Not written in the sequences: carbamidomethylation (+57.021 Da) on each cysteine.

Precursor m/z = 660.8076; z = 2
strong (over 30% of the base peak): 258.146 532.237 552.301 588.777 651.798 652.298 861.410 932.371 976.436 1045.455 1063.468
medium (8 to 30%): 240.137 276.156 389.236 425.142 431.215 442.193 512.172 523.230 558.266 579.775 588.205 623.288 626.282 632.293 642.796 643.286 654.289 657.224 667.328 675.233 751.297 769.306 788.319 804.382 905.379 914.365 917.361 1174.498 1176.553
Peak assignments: 240.137 (b3-H2O); 258.146 (b3); 276.156 (y2); 389.236 (y3); 425.142 (int DGHD); 442.193 (b5-H2O); 523.230 (b10^2); 532.237 (y9^2); 552.301 (y4); 579.775 (y10-H2O^2); 588.777 (y10^2); 623.288 (y11-H2O^2); 632.293 (y11^2); 651.798 (precursor-H2O^2); 652.298 (precursor-NH3^2); 654.289 (b7); 667.328 (y5); 751.297 (b8-H2O); 769.306 (b8); 804.382 (y6); 861.410 (y7); 914.365 (b9-H2O); 932.371 (b9); 976.436 (y8); 1045.455 (b10); 1063.468 (y9); 1174.498 (b11); 1176.553 (y10)
Best candidate: GSLSDGHDYIEK [0.99]
Calculated monoisotopic mass: 1319.5994 Da
Precursor mass error: +1.0 ppm
Intensity explained: 83%
Bond coverage: 11 of 11
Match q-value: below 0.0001
From protein: UDP-N-acetylmuramoyl-L-alanyl-D-glutamate--2,6-diaminopimelate ligase (murE, A0A444W202)
Observed mass: 1319.601 Da
Order not fixed by the main ion series: none

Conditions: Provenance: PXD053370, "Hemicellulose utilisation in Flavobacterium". The sample under study is from Flavobacterium sp. F52. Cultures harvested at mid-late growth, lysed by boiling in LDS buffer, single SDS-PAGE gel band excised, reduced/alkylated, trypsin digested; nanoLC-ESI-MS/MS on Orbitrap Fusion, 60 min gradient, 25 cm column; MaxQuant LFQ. Experimental condition: strain: DSM2064 (UW101); material: whole cells; medium: minimal A medium with xyloglucan. The digest was prepared with trypsin. Instrument used: Orbitrap Fusion.